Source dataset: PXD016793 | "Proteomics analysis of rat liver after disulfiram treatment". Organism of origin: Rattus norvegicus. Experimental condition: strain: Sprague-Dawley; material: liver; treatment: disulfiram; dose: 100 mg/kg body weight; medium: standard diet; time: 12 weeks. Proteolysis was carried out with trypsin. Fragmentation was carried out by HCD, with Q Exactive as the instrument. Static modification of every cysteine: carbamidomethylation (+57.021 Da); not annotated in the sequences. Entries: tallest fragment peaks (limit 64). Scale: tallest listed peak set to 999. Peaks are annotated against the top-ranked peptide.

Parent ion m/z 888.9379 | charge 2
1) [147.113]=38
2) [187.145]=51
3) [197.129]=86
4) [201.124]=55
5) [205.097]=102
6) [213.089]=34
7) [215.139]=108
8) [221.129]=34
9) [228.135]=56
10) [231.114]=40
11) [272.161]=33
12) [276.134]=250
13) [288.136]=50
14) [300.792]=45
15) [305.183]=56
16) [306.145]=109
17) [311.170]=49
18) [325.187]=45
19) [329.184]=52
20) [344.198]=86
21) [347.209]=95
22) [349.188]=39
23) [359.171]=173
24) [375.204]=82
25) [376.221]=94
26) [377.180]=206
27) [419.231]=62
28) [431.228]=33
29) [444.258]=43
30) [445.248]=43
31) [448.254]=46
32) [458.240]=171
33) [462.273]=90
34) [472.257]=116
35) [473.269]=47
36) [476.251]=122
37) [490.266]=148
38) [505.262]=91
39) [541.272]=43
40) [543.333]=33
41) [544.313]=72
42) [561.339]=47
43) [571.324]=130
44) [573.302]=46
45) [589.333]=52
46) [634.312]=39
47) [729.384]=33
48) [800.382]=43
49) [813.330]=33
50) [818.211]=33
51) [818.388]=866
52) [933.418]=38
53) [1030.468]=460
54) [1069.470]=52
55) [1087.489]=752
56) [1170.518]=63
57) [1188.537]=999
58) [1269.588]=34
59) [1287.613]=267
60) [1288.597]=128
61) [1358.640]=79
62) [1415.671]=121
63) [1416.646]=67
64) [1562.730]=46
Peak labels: 147.113 y1+ | 187.145 a2+ | 197.129 b2-H2O+ | 201.124 internal VT | 205.097 internal FG | 213.089 internal PD | 215.139 b2+ | 228.135 internal GAV | 272.161 internal AVT | 276.134 internal FGA | 288.136 internal TFG-H2O | 305.183 y3+ | 306.145 internal TFG | 329.184 internal GAVT | 344.198 b3-H2O+ | 375.204 internal FGAV | 376.221 y4+ | 377.180 internal TFGA | 419.231 b4+ | 462.273 a5+ | 472.257 b5-H2O+ | 490.266 b5+ | 505.262 y5+ | 561.339 a6+ | 571.324 b6-H2O+ | 589.333 b6+ | 729.384 b8-H2O+ | 800.382 y8-H2O+ | 818.388 y8+ | 933.418 y9+ | 1030.468 y10+ | 1069.470 y11-H2O+ | 1087.489 y11+ | 1170.518 y12-H2O+ | 1188.537 y12+ | 1269.588 y13-H2O+ | 1287.613 y13+ | 1358.640 y14+ | 1415.671 y15+ | 1562.730 y16+
First choice: LTFGAVTGPDPSEEAGTK
Est. probability: 0.99
Chemical formula: C77H121N19O29
Explained intensity: 80%
Cleavages seen: 13 of 17
Protein match: Protein-glutamine gamma-glutamyltransferase 2 (Tgm2, Q9WVJ6)